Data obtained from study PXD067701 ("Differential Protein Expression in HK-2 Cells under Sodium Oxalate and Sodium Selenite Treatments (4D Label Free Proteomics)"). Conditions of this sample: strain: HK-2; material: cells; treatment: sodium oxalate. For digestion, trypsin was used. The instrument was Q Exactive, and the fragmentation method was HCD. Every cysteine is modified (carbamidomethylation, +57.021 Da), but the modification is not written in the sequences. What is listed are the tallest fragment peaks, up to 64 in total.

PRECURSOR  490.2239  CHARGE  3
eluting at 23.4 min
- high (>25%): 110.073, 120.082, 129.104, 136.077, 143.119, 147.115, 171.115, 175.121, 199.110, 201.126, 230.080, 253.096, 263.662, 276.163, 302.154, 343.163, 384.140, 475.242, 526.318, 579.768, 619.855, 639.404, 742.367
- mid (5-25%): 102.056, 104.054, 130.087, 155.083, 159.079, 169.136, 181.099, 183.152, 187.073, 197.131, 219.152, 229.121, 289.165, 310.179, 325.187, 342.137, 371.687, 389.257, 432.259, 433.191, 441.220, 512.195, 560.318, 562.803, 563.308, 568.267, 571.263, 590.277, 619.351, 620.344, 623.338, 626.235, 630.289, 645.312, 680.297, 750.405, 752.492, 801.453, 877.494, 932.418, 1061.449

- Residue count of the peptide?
  Peptide length = 12 residues.

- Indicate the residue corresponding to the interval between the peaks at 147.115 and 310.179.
  The gap is 163.064, which matches tyrosine (Y), residue mass 163.063.

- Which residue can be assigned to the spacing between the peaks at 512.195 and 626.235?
  The separation is 114.040, consistent with asparagine (N) at residue mass 114.043.

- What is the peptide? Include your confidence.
  DHMQNTPGFMYK (almost certain)

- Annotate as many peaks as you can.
  - 147.12: y1
- 310.18: y2
- 441.22: y3
- 645.31: y5
- 742.37: y6
- 371.69: y6^2
- 253.10: b2
- 384.14: b3
- 512.20: b4
- 626.24: b5
- 129.10: y1-H2O
- 130.09: y1-NH3
- 571.26: y4-NH3
- 302.15: internal-PGF
- 433.19: internal-PGFM
- 104.05: Imm-M
- 110.07: Imm-H
- 120.08: Imm-F
- 136.08: Imm-Y

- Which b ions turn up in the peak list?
  b2, b3, b4 and b5.

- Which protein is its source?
  ATP-dependent RNA helicase DDX18 (DDX18, Q9NVP1), residues 314 to 325.

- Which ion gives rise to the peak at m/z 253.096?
  m/z 253.096, ion b2, the first 2 residues (DH), charge 1+.

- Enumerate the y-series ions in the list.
  y1, y2, y3, y5 and y6.